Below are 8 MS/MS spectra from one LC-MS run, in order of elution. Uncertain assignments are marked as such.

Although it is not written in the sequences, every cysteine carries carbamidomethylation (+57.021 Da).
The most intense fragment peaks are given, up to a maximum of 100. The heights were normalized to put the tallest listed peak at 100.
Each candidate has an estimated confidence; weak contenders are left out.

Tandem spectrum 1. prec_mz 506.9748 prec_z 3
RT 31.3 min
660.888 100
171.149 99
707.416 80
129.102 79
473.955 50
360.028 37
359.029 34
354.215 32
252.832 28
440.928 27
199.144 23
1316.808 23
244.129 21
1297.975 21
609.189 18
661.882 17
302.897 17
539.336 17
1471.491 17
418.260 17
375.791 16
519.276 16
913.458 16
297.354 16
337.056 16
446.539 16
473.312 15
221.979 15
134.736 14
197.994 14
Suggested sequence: VVDKNKKPHVQVK
Assignment confidence: very likely
Molecular formula: C68H119N21O18
Theoretical neutral mass: 1517.9042 Da
Protein: Endoplasmic reticulum chaperone BIP (NEMVEDRAFT_v1g216823, A7SSL5)
Labelled peaks: {"y1-H2O": 129.10, "a2": 171.15, "b2": 199.14, "int DK": 244.13, "y6²⁺": 354.22, "y7²⁺": 418.26, "y11³⁺": 440.93, "y4": 473.31, "y12³⁺": 473.96, "y9²⁺": 539.34, "y11²⁺": 660.89, "y6": 707.42}

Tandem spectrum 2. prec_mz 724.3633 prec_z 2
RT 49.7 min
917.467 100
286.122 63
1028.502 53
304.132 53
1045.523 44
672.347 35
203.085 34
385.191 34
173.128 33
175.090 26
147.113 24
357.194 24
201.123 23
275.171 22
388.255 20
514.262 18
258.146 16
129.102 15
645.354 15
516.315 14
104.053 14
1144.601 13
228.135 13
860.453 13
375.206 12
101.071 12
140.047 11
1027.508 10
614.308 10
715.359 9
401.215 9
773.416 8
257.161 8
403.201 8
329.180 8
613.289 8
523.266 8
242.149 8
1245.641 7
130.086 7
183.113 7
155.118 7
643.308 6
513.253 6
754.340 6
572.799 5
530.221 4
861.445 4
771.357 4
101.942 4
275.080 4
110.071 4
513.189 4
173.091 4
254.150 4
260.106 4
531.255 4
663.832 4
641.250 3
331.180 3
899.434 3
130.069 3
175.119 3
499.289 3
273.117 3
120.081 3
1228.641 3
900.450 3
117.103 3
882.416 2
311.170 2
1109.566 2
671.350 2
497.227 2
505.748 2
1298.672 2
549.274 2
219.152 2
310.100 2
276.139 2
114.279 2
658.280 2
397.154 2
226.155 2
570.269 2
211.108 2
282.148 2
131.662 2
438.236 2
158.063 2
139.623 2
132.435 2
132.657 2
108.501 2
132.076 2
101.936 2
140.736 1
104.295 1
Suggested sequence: MATVQGSQEQIQK
Assignment confidence: near certain
Molecular formula: C59H102N18O22S
Theoretical neutral mass: 1446.7137 Da
Protein: K Homology domain-containing protein (NEMVEDRAFT_v1g244532, A7SDL7)
Labelled peaks: {"immonium Q": 101.07, "immonium M": 104.05, "y1-H2O": 129.10, "y1-NH3": 130.09, "y1": 147.11, "int AT": 173.09, "int TV-CO": 173.13, "a2": 175.09, "int TV-H2O": 183.11, "int TV": 201.12, "b2": 203.09, "int VQ": 228.14, "int QI": 242.15, "y2-H2O": 257.16, "y2-NH3": 258.15, "int QGS": 273.12, "y2": 275.17, "a3": 276.14, "b3-H2O": 286.12, "b3": 304.13, "int TVQ-H2O": 311.17, "int TVQ": 329.18, "a4": 375.21, "b4-H2O": 385.19, "y3": 388.26, "b4": 403.20, "y4-NH3": 499.29, "b5-H2O": 513.25, "y9-H2O²⁺": 514.26, "y4": 516.32, "y9²⁺": 523.27, "b5": 531.26, "b6-H2O": 570.27, "y10²⁺": 572.80, "y5": 645.35, "b7-NH3": 658.28, "prec-H2O²⁺": 715.36, "y6": 773.42, "y7": 860.45, "y8-NH3": 900.45, "y8": 917.47, "y9-H2O": 1027.51, "y9-NH3": 1028.50, "y9": 1045.52, "y10": 1144.60, "y11": 1245.64, "y12-H2O": 1298.67}

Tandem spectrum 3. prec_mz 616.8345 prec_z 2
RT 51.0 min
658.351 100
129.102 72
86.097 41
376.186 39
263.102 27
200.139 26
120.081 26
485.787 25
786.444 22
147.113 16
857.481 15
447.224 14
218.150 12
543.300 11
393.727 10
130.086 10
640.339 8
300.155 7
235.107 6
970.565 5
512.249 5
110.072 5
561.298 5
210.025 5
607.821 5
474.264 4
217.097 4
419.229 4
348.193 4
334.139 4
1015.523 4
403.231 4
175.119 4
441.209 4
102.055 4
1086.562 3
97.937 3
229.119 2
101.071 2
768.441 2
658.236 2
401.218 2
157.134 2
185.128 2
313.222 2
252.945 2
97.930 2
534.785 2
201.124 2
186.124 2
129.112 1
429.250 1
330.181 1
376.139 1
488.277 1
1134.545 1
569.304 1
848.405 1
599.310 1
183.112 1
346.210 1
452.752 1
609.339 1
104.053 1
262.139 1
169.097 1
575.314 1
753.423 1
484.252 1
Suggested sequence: KGFELPWVEK
Assignment confidence: likely
Labelled peaks: {"immonium L/I": 86.10, "immonium E": 102.06, "immonium F": 120.08, "y1-H2O": 129.10, "y1-NH3": 130.09, "y1": 147.11, "b2-NH3": 169.10, "b2": 186.12, "int GFE": 334.14, "int GFEL": 447.22, "int PWVE": 512.25, "b9-H2O²⁺": 534.79, "y4-H2O": 543.30, "y4": 561.30, "b5": 575.31, "prec-H2O²⁺": 607.82, "y5-H2O": 640.34, "y5": 658.35, "y6-H2O": 753.42, "b9": 1086.56}

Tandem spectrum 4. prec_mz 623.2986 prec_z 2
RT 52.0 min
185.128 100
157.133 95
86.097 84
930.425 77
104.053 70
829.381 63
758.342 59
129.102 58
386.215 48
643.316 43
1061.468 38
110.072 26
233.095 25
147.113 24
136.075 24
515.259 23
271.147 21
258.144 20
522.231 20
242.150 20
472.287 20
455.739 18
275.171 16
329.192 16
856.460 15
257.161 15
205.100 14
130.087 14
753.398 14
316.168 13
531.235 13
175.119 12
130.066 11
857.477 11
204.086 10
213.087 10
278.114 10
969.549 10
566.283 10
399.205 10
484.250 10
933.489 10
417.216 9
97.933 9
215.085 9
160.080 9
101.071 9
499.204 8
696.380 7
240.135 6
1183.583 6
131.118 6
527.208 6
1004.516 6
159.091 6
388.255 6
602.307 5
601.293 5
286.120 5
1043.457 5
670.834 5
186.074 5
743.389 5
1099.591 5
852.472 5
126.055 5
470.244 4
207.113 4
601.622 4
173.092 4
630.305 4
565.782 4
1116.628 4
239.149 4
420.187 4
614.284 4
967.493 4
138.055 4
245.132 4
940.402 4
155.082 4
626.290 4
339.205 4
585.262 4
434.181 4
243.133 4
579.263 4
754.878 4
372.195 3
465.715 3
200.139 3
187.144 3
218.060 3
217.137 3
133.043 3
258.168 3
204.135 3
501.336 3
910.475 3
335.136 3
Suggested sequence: ALMTADQEGPGR
Assignment confidence: near certain
Molecular formula: C50H84N16O19S
Theoretical neutral mass: 1244.5819 Da
Protein: alanine transaminase (NEMVEDRAFT_v1g235651, A7SLG7)
Labelled peaks: {"immonium L/I": 86.10, "immonium Q": 101.07, "immonium M": 104.05, "int GP": 155.08, "a2": 157.13, "int TA": 173.09, "y1": 175.12, "b2": 185.13, "int MT-CO": 205.10, "int MT-H2O": 215.09, "int LM-CO": 217.14, "int MT": 233.10, "int LM": 245.13, "b3": 316.17, "y3": 329.19, "y4": 386.22, "b4-H2O": 399.21, "b4": 417.22, "y9²⁺": 465.72, "b5-H2O": 470.24, "y5": 515.26, "y10-H2O²⁺": 522.23, "y10²⁺": 531.24, "y11-NH3²⁺": 579.26, "prec-H2O²⁺": 614.28, "y6-NH3": 626.29, "y6": 643.32, "y7": 758.34, "y8": 829.38, "y9": 930.43, "y10-H2O": 1043.46, "y10": 1061.47}

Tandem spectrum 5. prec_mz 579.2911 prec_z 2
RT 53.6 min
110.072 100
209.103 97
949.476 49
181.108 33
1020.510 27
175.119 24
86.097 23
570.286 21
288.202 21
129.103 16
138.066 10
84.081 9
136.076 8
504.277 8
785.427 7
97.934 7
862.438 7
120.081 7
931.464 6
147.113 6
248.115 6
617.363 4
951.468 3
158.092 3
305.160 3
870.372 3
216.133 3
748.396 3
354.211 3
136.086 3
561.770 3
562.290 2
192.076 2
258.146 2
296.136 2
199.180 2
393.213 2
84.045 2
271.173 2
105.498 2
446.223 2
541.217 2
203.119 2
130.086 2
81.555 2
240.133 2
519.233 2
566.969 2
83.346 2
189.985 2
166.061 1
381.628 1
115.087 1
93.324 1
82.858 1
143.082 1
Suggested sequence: HASNMLSELR
Assignment confidence: near certain
Molecular formula: C47H80N16O16S
Theoretical neutral mass: 1156.5659 Da
Protein: Vacuolar protein sorting-associated protein 35 (NEMVEDRAFT_v1g161846, A7RRD4)
Labelled peaks: {"immonium E-H2O": 84.05, "immonium L/I": 86.10, "immonium H": 110.07, "y1-NH3": 158.09, "y1": 175.12, "a2": 181.11, "b2": 209.10, "y2-NH3": 271.17, "y2": 288.20, "b3": 296.14, "y4": 504.28, "b5": 541.22, "prec-H2O²⁺": 570.29, "y5": 617.36, "y6": 748.40, "y7": 862.44, "b8": 870.37, "y8-H2O": 931.46, "y8": 949.48, "y9": 1020.51}

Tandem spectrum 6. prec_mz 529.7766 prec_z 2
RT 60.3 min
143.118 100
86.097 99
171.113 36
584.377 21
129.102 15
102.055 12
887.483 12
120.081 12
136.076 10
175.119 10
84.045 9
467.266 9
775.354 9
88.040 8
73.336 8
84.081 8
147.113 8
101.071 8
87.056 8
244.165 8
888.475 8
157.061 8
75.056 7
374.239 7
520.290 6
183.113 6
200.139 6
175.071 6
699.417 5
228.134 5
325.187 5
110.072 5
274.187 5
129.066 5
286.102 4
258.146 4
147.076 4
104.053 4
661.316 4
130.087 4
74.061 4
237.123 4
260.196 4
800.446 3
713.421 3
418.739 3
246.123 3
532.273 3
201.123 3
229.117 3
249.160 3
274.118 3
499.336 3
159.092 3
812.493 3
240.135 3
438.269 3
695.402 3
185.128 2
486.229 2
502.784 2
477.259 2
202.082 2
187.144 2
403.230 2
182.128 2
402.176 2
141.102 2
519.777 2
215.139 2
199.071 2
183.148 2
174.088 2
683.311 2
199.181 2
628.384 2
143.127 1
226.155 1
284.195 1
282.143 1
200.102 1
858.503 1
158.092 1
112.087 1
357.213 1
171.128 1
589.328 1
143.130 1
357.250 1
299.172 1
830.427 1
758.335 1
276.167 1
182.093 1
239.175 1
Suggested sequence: GLLNEEEVR
Assignment confidence: near certain
Molecular formula: C44H75N13O17
Theoretical neutral mass: 1057.5404 Da
Protein: Sperm-associated antigen 16 protein (NEMVEDRAFT_v1g192584, A7SR29)
Labelled peaks: {"immonium E-H2O": 84.05, "immonium L/I": 86.10, "immonium N": 87.06, "immonium E": 102.06, "immonium R-NH3": 112.09, "a2": 143.12, "y1-NH3": 158.09, "b2": 171.11, "y1": 175.12, "int LN-CO": 200.14, "int EV-CO": 201.12, "int LN": 228.13, "int EV": 229.12, "y2": 274.19, "b3": 284.20, "y3": 403.23, "y4": 532.27, "y5": 661.32, "y6-NH3": 758.34, "y6": 775.35}

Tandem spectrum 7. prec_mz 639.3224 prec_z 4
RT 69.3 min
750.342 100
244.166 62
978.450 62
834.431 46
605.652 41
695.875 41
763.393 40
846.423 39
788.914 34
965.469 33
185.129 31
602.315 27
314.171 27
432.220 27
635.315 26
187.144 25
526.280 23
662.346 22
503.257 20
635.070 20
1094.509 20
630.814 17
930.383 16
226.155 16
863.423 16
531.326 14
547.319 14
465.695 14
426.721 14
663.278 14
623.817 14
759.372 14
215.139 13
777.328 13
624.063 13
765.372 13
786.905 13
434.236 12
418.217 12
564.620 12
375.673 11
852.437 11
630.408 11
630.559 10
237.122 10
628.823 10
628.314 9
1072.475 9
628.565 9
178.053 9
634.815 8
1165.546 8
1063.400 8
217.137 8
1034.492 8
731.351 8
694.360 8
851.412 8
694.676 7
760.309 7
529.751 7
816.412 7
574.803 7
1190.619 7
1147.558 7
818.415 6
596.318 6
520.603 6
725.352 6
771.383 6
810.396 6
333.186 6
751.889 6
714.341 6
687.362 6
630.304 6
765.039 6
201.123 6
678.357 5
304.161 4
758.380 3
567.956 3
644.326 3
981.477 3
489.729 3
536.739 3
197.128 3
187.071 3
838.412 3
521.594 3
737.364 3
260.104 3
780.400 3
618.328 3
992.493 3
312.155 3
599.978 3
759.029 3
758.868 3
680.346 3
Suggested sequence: TYRVDDIDWNKRPNSTFTTPK
Assignment confidence: near certain
Molecular formula: C113H172N32O36
Theoretical neutral mass: 2553.2612 Da
Labelled peaks: {"y2-H2O": 226.16, "a2": 237.12, "y2": 244.17, "b6²⁺": 375.67, "b7²⁺": 432.22, "b8²⁺": 489.73, "b4-NH3": 503.26, "b12³⁺": 521.59, "y13³⁺": 526.28, "y14³⁺": 564.62, "y10²⁺": 574.80, "y15³⁺": 602.32, "prec-H2O⁴⁺": 634.82, "prec-NH3⁴⁺": 635.07, "b5": 635.32, "y12-NH3²⁺": 687.36, "y12²⁺": 695.88, "b18³⁺": 737.36, "b6": 750.34, "y7-H2O": 763.39, "y13-NH3²⁺": 780.40, "y13²⁺": 788.91, "y20³⁺": 818.42, "y14²⁺": 846.42, "b7": 863.42, "b8": 978.45, "b16²⁺": 981.48, "y9": 992.49}

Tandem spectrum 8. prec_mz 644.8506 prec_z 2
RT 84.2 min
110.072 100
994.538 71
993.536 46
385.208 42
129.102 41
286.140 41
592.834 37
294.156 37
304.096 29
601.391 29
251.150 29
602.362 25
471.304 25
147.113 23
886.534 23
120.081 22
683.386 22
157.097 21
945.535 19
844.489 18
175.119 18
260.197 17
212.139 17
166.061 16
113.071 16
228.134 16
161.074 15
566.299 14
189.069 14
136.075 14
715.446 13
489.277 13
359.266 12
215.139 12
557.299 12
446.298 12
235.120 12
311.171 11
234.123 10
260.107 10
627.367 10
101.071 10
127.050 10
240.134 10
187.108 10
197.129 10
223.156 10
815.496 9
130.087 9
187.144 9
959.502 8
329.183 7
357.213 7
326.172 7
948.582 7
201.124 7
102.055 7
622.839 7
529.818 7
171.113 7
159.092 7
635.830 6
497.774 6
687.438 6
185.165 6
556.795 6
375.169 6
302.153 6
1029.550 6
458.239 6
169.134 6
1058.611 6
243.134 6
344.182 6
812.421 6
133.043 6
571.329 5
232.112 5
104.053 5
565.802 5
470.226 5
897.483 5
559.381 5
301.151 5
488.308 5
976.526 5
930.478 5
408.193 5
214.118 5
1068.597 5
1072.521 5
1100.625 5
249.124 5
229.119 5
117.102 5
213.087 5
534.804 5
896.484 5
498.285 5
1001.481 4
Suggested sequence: GMDVAQQISLVK
Assignment confidence: very likely
Molecular formula: C55H97N15O18S
Theoretical neutral mass: 1287.6857 Da
Labelled peaks: {"immonium Q": 101.07, "immonium M": 104.05, "y1-H2O": 129.10, "y1-NH3": 130.09, "y1": 147.11, "a2": 161.07, "b2": 189.07, "b3": 304.10, "y3": 359.27, "y4": 446.30, "y5": 559.38, "y6": 687.44, "y7": 815.50, "y8": 886.53, "y10": 1100.63}

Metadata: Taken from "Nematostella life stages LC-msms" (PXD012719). The specimen is from Nematostella vectensis. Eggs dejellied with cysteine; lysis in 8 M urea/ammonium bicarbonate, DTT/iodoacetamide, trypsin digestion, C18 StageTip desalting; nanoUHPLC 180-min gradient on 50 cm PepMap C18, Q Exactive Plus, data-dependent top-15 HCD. Proteolytic enzyme: trypsin. Ion dissociation was performed by HCD.